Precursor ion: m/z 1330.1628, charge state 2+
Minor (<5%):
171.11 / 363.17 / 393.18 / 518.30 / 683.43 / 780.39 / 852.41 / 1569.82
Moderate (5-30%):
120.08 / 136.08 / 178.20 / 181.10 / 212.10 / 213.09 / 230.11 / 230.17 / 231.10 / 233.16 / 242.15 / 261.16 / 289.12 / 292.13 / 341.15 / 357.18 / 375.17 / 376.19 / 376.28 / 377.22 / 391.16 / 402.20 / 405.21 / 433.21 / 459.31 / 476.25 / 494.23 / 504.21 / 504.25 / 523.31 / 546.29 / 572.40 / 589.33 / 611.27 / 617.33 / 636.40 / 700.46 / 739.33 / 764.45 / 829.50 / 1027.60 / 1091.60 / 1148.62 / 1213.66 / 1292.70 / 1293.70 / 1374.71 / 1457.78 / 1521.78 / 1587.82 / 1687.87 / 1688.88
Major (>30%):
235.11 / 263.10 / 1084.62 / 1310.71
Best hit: DFLLGAYQTEFPEGPTEQLM[+15.9949]K[+229.1629] (prob. 99%)
Chemical formula: C118[13C]4H184N25[15N]O38S
Calculated mass: 2658.3090 Da
Protein's organism: Mus musculus
Neutral mass: 2658.311 Da
Order not shown by the fragments: D1-F2, L4-G5, Q8-E10, P12-E13, P15-E17
Marked peaks:
120.08	imm. F
136.08	imm. Y
230.17	cleaved tag
235.11	a2+
242.15	int(LGA)
263.10	b2+
292.13	int(GAY)
363.17	int(AYQ)
375.17	int(YQT-H2O)
376.19	b3+
376.28	y1+
393.18	int(YQT)
405.21	int(LGAY)
459.31	y2-CH4SO+
518.30	a5+
523.31	y2+
546.29	b5+
572.40	y3-CH4SO+
589.33	a6+
611.27	int(PEGPTE)
617.33	b6+
636.40	y3+
700.46	y4-CH4SO+
764.45	y4+
780.39	b7+
829.50	y5-CH4SO+
1027.60	y7-CH4SO+
1084.62	y8-CH4SO+
1091.60	y7+
1148.62	y8+
1213.66	y9-CH4SO+
1310.71	y10-CH4SO+
1374.71	y10+
1457.78	y11-CH4SO+
1521.78	y11+
1687.87	y13-CH4SO+
1688.88	y13-CH4SO+ M+1

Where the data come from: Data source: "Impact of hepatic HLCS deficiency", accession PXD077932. The material is from Mus musculus. Experimental condition: run type: fraction series; material: liver; genotype: Hlcs floxed; time: 24 h fasted; tmt mix: eGFP-injected control and iCre-injected Hlcs liver knockout; fraction: 16. Enzyme used for proteolysis: trypsin. How were the spectra acquired? On Orbitrap Fusion Lumos, using HCD.